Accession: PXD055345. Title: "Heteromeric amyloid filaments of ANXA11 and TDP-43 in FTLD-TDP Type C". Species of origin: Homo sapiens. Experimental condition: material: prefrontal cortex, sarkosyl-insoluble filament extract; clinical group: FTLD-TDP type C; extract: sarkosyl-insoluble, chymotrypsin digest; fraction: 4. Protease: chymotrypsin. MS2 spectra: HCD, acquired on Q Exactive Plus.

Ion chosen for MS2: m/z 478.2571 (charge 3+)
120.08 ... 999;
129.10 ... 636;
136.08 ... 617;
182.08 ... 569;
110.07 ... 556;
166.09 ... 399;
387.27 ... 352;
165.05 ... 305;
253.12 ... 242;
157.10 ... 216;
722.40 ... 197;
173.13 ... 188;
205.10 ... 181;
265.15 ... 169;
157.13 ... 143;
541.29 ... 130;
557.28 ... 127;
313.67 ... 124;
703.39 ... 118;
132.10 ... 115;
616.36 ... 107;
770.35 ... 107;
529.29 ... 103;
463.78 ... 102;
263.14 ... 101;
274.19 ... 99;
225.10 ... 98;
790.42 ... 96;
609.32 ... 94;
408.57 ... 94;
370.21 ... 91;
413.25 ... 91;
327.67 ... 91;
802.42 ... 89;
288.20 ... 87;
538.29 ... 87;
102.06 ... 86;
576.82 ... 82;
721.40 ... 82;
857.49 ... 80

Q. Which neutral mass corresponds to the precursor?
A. 1431.749 Da, calculated as (m/z − 1.00728) × 3.

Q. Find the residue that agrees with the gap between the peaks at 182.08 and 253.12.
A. The distance between the peaks is 71.04, which fits the residue mass of alanine (A), 71.04.

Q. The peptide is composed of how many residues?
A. 13 residues in total.

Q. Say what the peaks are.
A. {"y1": 182.08, "y2": 253.12, "b2": 225.10, "b5": 557.28, "b6++": 327.67, "b10++": 541.29, "a5": 529.29, "Imm-H": 110.07, "Imm-F": 120.08, "Imm-Y": 136.08}

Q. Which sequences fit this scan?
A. HSKGFPLDKAVAY
Confidence in the match: 0.99
Could also be: none in contention

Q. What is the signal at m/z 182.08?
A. m/z: 182.08 | Ion: y1 | Description: the last residue (Y), charge 1+

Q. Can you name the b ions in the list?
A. b2, b5, b6 and b10.